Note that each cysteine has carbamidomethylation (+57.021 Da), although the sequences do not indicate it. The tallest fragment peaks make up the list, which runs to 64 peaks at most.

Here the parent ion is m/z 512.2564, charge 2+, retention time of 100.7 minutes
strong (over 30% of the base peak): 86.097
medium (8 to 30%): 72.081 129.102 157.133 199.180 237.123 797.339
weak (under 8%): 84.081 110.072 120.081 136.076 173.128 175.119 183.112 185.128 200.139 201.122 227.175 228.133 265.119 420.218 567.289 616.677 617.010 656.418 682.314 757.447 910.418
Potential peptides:
* ILDDFSTGR (confidence 99%)
Modifications: none
Formula: C44H70N12O16
Error: -4.9 ppm
Share of listed intensity explained: 66%
Stretches of unproven order: S6-G8
Fragment assignments: 86.10 Imm-L/I | 199.18 a2 | 797.34 y7 | 567.29 y5 | 175.12 y1 | 120.08 Imm-F | 682.31 y6 | 910.42 y8 | 227.18 b2 | 420.22 y4

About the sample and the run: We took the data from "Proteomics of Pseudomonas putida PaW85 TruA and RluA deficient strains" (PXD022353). Species: Pseudomonas putida KT2440. Recorded for this sample: strain: PaW85 (KT2440 isogenic); material: whole cells; genotype: rluA deletion; medium: M9 glucose + casamino acids; time: mid-log phase. The enzyme used for digestion was trypsin. Analysis was carried out on LTQ Orbitrap XL.